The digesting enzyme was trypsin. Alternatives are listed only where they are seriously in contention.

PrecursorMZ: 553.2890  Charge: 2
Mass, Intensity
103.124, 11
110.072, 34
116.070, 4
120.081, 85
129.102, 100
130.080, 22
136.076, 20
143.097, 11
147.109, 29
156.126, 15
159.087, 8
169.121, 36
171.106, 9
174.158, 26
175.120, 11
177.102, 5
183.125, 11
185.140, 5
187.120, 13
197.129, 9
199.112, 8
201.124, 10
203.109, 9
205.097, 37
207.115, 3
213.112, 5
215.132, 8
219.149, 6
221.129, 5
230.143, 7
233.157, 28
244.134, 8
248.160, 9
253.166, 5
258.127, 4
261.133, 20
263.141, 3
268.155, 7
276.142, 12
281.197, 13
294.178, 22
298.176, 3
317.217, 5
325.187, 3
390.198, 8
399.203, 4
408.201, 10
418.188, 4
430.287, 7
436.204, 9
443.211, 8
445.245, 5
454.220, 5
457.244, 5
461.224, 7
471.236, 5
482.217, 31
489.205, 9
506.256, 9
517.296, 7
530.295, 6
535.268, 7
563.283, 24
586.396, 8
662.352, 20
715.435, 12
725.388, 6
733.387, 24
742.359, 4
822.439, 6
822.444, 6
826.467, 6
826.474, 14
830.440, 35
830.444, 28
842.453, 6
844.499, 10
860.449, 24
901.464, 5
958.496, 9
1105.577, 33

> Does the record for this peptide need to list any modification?
No modification to report.

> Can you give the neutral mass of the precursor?
Subtract 1.00728 from the m/z and multiply the result by 2: 1104.563 Da.

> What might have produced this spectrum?
FGAPAVGPFDK
How sure: 99%

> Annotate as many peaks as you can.
506.256 y4, 563.283 y5 +G, 662.352 y6 +V, 733.387 y7 +A, 830.440 y8 +P, 901.464 y9 +A, 958.496 y10 +G, 205.097 b2 +FG, 129.102 y1-H2O, 471.236 y10-NH3(2+), 258.127 b3-H2O, 177.102 a2, 325.187 PAVG internal, 120.081 imm. F

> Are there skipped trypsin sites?
The peptide contains none.

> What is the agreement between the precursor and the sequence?
Calc. m/z 553.2875, error +2.8 ppm.

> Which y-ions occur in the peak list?
y4, y5, y6, y7, y8, y9 and y10.